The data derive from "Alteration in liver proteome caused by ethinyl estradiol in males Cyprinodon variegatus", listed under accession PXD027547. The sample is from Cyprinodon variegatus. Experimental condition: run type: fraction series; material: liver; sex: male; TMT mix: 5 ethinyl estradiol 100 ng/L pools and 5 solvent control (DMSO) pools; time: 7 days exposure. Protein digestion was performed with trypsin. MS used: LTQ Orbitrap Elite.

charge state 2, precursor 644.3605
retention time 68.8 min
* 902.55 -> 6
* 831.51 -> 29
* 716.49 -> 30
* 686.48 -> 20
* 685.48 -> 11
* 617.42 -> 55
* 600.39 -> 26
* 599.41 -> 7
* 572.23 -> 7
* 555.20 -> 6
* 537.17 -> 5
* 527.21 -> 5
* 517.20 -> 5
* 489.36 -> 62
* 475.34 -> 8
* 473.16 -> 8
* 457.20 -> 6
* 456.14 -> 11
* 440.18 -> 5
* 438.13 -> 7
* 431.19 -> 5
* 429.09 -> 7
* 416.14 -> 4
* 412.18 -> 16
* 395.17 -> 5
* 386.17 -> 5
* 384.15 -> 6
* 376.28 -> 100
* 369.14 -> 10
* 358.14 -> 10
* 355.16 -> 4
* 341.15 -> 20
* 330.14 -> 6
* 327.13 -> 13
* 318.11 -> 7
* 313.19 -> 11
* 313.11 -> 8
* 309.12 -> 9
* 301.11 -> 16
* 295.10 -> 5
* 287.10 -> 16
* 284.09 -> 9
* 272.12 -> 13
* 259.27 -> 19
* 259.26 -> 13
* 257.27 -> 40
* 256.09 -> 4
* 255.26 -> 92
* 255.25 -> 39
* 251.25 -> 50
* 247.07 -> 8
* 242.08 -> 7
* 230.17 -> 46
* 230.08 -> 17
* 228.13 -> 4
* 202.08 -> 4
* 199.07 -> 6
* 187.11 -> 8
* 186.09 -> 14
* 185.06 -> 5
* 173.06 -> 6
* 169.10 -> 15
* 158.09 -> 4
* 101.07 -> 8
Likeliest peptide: VGDNADVQIK(+229.16)
Reliability: secure, 99%
Modifications: a TMT 6/10/11-plex tag on K10; Monoisotopic mass: 1286.7033 Da; Precursor error: +2.4 ppm; Explained intensity: 45%; Cleavages seen: 7 of 9; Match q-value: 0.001; Protein match: H1.0 linker histone (A0A3Q2C803); Stretches of unproven order: V1-D3
Annotated peaks:
ion	m/z
Imm-Q	101.07
tag ion	230.17
b3	272.12
internal GDN	287.10
internal DNA	301.11
internal GDNA	358.14
b4-17	369.14
y1	376.28
b4	386.17
internal DNAD	416.14
b5-17	440.18
b5	457.20
y2	489.36
b6-17	555.20
b6	572.23
y3-18	599.41
y3-17	600.39
y3	617.42
y4	716.49
y5	831.51
y6	902.55